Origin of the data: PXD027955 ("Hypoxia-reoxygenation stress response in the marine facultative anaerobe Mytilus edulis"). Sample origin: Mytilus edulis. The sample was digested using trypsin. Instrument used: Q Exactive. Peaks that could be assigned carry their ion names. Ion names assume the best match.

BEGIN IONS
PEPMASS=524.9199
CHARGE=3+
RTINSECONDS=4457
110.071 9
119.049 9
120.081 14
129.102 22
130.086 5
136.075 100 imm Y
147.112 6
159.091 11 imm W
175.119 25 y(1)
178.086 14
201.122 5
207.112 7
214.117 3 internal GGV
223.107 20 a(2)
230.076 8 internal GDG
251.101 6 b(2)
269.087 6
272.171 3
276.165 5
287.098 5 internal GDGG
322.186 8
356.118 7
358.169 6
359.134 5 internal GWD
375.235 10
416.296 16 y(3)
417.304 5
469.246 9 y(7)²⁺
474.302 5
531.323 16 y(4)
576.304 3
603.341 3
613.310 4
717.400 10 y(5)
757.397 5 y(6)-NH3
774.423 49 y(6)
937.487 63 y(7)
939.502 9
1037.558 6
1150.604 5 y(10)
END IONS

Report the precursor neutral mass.
The calculation (m/z − 1.00728) × 3 returns 1571.738 Da.

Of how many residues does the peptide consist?
14 residues in total.

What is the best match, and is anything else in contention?
YSGDGGVYGWDIKR (near certain, 99%)